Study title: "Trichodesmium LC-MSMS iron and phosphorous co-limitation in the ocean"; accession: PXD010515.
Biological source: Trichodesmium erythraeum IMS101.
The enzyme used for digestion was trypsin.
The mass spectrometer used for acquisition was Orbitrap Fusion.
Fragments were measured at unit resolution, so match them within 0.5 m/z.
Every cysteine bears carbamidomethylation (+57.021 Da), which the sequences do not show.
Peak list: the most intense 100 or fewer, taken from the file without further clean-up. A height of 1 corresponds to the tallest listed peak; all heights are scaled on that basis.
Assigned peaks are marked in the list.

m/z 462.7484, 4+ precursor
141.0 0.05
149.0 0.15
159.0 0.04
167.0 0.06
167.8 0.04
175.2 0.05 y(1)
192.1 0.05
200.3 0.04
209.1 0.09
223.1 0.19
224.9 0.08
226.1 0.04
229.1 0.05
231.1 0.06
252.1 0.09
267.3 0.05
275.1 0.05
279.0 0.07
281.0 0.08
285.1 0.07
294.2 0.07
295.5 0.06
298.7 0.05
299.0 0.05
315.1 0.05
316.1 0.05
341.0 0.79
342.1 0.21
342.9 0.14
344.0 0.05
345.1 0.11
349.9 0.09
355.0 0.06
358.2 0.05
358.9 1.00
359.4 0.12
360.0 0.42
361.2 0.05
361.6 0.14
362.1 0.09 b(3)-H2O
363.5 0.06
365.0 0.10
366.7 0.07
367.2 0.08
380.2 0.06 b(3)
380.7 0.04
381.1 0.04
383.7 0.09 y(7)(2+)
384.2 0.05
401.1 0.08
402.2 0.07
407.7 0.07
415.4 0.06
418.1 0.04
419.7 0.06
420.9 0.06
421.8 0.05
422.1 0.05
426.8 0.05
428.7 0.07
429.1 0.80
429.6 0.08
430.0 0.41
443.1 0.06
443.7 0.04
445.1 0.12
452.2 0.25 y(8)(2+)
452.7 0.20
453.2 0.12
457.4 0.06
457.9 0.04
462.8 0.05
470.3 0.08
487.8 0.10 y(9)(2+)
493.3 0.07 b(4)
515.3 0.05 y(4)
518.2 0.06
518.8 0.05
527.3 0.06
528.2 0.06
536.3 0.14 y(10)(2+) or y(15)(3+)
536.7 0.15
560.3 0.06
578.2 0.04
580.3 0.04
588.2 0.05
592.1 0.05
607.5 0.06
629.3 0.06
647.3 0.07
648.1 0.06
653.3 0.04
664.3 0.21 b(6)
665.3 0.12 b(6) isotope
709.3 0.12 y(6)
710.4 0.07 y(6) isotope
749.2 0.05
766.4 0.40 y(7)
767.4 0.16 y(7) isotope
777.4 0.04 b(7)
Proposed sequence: NQHLNGIPAHGGHLINR (prob. 99%)
PTMs: none | Calculated mass: 1846.9663 Da | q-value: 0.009 | From protein: Sulfate adenylyltransferase (sat, Q111K4) | Location: 2-18 | Residues the ladder does not order: N1-H3, N5-G6, G12-H13, L14-N16